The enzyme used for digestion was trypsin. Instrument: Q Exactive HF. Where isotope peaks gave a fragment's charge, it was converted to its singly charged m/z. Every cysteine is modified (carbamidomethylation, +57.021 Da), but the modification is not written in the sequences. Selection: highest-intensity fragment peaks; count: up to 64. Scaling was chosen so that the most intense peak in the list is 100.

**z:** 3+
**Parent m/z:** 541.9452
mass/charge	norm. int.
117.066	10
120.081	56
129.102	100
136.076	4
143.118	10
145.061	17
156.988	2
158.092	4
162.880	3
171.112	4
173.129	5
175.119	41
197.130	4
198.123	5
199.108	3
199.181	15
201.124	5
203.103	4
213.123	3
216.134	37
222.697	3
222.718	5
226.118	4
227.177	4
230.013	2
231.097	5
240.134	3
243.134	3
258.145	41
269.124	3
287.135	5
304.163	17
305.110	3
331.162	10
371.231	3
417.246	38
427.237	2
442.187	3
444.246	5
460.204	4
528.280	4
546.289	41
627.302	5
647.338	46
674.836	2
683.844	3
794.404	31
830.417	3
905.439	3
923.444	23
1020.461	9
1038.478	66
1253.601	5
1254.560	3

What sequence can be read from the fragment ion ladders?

Precursor record: m/z 541.9452 | charge 3+ | neutral mass 1622.814 Da.

Start at 19.018 (water plus a proton) and follow the y series from the C-terminus:
y1 175.119: +156.101 = R
y2 304.163: +129.044 = E
y3 417.246: +113.083 = L/I
y4 546.289: +129.043 = E
y5 647.338: +101.049 = T
y6 794.404: +147.066 = F
y7 923.444: +129.040 = E
y8 1038.478: +115.034 = D
y10 1253.601: +215.123 = a gap that fits K + S (order open)
From the last y ion up to MH+: 370.22 = a gap, not read here

Here is the b series, read from the N-terminus and starting from a proton (1.007):
b2 145.061: +144.054 = a gap that fits G + S (order open)
b3 258.145: +113.084 = L/I
b4 371.231: +113.086 = L/I
b? 830.417: +459.186 = a gap, not read here

From these steps alone: [gap 144.054]LL[gap 215.123]DEFTELER. Read L as L or I.

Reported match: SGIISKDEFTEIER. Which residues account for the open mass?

The gap of 144.054 is SG, calculated 144.053.
The gap of 215.123 is SK, calculated 215.127.
Total: 1622.815 Da calculated, 1622.814 Da from the precursor.

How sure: 99%
Fragment matches: 175.12 y(1), 304.16 y(2), 417.25 y(3), 546.29 y(4), 647.34 y(5), 794.40 y(6), 923.44 y(7), 1038.48 y(8), 1253.60 y(10), 627.30 y(10)++, 683.84 y(11)++, 145.06 b(2), 258.15 b(3), 371.23 b(4), 830.42 b(8), 158.09 y(1)-NH3, 287.14 y(2)-NH3, 528.28 y(4)-H2O, 905.44 y(7)-H2O, 1020.46 y(8)-H2O, 674.84 y(11)-H2O++, 240.13 b(3)-H2O, 117.07 a(2), 143.12 internal GI-CO, 171.11 internal GI, 173.13 internal IS-CO, 198.12 internal SK-H2O, 199.18 internal II-CO, 201.12 internal IS, 203.10 internal TE-CO, 216.13 internal SK, 227.18 internal II, 231.10 internal TE, 243.13 internal EI, 331.16 internal SKD, 444.25 internal ISKD, 460.20 internal SKDE, 120.08 immonium F